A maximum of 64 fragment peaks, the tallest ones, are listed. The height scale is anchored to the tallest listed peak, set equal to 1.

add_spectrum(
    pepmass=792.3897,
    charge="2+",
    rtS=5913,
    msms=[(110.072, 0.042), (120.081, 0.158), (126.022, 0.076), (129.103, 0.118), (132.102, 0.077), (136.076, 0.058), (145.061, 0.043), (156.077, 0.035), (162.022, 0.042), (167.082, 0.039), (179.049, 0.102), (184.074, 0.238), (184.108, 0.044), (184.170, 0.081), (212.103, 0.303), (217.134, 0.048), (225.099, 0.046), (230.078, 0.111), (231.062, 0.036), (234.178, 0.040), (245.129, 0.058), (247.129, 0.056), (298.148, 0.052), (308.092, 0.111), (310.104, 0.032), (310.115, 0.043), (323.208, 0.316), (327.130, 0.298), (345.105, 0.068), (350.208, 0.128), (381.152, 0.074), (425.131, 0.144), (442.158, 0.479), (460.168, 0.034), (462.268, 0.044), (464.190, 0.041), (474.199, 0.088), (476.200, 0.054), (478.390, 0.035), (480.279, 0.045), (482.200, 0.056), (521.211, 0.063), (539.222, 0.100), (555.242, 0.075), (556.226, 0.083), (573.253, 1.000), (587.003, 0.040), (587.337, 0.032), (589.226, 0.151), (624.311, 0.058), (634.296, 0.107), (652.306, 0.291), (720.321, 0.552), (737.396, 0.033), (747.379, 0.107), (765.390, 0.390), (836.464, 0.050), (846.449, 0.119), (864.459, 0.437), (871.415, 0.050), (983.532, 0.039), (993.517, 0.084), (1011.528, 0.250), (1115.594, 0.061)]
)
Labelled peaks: 132.102 = y1 | 247.129 = y2 | 476.200 = y4 | 573.253 = y5 | 720.321 = y6 | 310.115 = b3 | 381.152 = b4 | 482.200 = b5 | 539.222 = b6 | 652.306 = b7 | 765.390 = b8 | 864.459 = b9 | 1011.528 = b10 | 555.242 = y5-H2O | 556.226 = y5-NH3 | 464.190 = b5-H2O | 521.211 = b6-H2O | 634.296 = b7-H2O | 747.379 = b8-H2O | 846.449 = b9-H2O | 993.517 = b10-H2O | 225.099 = a2 | 624.311 = a7 | 737.396 = a8 | 836.464 = a9 | 983.532 = a10 | 184.108 = internal PN-CO | 212.103 = internal PN | 217.134 = internal FP-CO | 230.078 = internal ND | 231.062 = internal DD | 245.129 = internal FP | 327.130 = internal PND | 345.105 = internal NDD | 442.158 = internal PNDD | 474.199 = internal FPND | 110.072 = immonium H | 120.081 = immonium F
Call: DHGATGILVFPNDDL - 0.99
Precursor error: +1.3 ppm | Share of listed intensity explained: 74% | Cleavages seen: 11 of 14 | From protein: Legumain (Lgmn, O89017) | Stretches of unproven order: D1-G3, N12-D13

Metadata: Species sampled: Mus musculus. Sample details: material: liver; strain: C57BL/KS; genotype: Lepr db/+; health: lean control; time: age 15 weeks. Protease digestion: not performed. Fragmentation type: HCD.